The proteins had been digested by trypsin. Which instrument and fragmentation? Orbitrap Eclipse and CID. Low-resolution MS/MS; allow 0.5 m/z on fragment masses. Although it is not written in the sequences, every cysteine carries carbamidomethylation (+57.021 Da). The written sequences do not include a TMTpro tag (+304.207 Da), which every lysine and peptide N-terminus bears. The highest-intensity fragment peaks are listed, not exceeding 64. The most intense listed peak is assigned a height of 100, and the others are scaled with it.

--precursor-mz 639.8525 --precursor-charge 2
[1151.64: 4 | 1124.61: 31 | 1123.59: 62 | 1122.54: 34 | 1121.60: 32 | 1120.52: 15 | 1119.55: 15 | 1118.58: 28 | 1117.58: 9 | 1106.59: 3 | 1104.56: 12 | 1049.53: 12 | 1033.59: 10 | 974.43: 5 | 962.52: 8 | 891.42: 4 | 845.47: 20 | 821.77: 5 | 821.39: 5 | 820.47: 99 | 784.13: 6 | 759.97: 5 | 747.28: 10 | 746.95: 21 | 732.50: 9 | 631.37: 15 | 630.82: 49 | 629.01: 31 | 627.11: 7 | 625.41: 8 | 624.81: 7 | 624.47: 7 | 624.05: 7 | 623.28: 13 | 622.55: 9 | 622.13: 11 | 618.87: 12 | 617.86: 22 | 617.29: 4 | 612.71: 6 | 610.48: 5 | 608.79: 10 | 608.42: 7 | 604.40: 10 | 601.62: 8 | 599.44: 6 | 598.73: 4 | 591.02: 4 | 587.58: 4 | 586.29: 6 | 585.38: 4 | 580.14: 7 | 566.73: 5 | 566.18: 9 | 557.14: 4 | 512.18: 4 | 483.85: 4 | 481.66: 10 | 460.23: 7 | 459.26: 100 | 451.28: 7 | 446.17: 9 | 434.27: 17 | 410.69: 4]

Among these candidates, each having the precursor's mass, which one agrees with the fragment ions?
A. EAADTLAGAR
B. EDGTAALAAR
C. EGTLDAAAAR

C fits best.

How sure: firm, 99%
Interpreted peaks:
y5: 459.26
y9: 845.47
b1: 434.27
b5: 820.47
b6: 891.42
b7: 962.52
b8: 1033.59
b9: 1104.56
p-H2O²⁺: 630.82
y5+i: 460.23
b5+i: 821.39